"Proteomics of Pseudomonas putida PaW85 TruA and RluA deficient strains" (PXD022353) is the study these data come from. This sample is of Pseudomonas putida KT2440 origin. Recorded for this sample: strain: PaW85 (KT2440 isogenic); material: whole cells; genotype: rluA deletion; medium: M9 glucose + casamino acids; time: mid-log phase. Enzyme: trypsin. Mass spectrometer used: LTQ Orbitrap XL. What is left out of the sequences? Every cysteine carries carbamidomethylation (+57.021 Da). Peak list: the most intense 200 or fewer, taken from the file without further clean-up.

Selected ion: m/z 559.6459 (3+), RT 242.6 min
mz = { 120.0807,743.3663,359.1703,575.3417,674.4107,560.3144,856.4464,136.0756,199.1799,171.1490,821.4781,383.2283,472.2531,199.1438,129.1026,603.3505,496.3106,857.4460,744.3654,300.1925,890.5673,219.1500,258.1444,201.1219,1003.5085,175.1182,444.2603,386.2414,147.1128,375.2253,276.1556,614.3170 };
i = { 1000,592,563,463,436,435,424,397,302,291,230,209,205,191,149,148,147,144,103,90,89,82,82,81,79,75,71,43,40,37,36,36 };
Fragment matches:
  120.0807 imm(F)
  129.1026 y1-H2O+
  147.1128 y1+
  201.1219 int SL
  258.1444 y2-H2O+
  276.1556 y2+
  300.1925 int VSL
  375.2253 y3+
  575.3417 y5+
  614.3170 b5+
  674.4107 y6+
  743.3663 b6+
  744.3654 b6+ M+1
  821.4781 y7+
  856.4464 b7+
  857.4460 b7+ M+1
  1003.5085 b8+
Top candidate: TNRLEELFVSLVEK
Confidence in the match: 99%
Modified residues: none
Explained intensity: 55%
Backbone bonds with an ion: 8 of 13
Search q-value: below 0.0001
Source protein: ABC transporter-ATP binding subunit (yadG, Q88LN4)
Species: Pseudomonas putida
Neutral mass: 1675.916 Da
Residues whose order the peaks leave open: T1-E5, S10-L11